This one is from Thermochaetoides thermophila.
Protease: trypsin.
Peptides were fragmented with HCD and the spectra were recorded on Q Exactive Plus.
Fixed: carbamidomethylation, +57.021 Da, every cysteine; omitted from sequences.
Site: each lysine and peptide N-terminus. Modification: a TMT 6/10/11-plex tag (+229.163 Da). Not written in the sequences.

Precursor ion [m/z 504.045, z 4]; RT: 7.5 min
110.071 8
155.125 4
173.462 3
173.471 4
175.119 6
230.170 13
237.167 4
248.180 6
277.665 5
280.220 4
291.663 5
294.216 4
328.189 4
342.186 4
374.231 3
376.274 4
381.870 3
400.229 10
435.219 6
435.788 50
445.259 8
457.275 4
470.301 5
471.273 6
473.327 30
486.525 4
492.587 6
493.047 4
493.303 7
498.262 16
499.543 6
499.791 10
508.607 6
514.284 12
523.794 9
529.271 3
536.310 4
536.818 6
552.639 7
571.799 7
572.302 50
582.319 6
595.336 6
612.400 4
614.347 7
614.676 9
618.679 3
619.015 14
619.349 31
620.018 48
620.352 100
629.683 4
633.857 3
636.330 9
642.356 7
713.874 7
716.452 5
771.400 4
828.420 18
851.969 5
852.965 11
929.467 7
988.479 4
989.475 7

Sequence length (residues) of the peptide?
Number of residues: 11.

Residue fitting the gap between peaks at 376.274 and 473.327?
Delta = 97.053; match: proline (P) (residue mass 97.053).

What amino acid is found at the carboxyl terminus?
K (lysine).

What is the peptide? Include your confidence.
KCGHSN(+0.98)QLRPK (98%)

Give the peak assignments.
* 110.071 = H immonium
* 230.170 = whole tag
* 237.167 = y2++
* 294.216 = b1++
* 374.231 = b2++
* 376.274 = y1
* 381.870 = b6+++
* 435.788 = y5++
* 471.273 = b4++
* 473.327 = y2
* 493.303 = y6++
* 499.543 = precursor-H2O++++
* 499.791 = precursor-NH3++++
* 514.284 = b9+++
* 536.818 = y7++
* 572.302 = b6++
* 612.400 = y3-NH3
* 633.857 = y9++
* 636.330 = b7++
* 713.874 = y10++

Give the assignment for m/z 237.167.
That peak, m/z 237.167, is y2++: the last 2 residues (PK), charge 2+.